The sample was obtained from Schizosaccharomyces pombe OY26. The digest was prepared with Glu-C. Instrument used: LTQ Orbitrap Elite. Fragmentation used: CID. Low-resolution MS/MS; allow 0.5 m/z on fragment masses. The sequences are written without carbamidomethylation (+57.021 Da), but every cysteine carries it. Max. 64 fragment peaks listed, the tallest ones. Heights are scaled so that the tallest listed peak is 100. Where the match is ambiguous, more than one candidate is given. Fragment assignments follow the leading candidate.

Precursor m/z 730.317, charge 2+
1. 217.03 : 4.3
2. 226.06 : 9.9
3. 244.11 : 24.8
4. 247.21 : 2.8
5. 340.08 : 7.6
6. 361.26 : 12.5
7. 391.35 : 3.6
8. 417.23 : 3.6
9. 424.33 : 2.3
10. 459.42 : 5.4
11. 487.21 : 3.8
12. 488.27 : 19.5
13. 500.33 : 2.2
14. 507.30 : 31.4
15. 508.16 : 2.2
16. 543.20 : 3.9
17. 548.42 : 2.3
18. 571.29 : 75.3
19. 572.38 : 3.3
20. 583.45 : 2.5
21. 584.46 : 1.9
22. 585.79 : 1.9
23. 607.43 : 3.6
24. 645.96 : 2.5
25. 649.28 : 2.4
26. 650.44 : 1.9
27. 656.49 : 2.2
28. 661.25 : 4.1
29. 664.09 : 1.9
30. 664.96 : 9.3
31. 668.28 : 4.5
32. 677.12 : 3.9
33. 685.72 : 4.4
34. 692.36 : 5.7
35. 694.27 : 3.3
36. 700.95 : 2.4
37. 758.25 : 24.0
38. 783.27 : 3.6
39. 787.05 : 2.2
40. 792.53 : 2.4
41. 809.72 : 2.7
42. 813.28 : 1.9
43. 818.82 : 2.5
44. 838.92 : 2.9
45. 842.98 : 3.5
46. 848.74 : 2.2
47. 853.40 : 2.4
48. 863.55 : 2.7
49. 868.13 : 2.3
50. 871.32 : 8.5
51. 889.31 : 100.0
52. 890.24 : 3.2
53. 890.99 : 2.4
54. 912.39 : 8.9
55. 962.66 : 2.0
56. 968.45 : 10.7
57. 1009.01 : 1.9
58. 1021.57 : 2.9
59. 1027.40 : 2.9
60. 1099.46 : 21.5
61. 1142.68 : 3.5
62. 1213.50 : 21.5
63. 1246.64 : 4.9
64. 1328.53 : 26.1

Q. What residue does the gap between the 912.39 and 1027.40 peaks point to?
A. The spacing of 115.01 matches aspartate (D), whose residue mass is 115.03.

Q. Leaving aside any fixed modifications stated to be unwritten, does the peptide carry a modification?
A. Yes; oxidation on M4.

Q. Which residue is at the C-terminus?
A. Leucine or isoleucine (L/I)

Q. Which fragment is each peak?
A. y2 +DL = 247.21 | y6 = 677.12 | y8 +PD = 889.31 | y10 +PL = 1099.46 | y11 +M[Oxidation] = 1246.64 | b4 = 361.26 | b6 +PL = 571.29 | b7 +P = 668.28 | b8 +D = 783.27 | b9 +E = 912.39 | b10 +D = 1027.40 | b12 +DA = 1213.50 | b13 +D = 1328.53 | y8-H2O = 871.32 | a6 = 543.20 | b6 13C = 572.38 | y8 13C = 890.24

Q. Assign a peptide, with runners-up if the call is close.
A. AAAM[Oxidation]PLPDEDDADL - 99%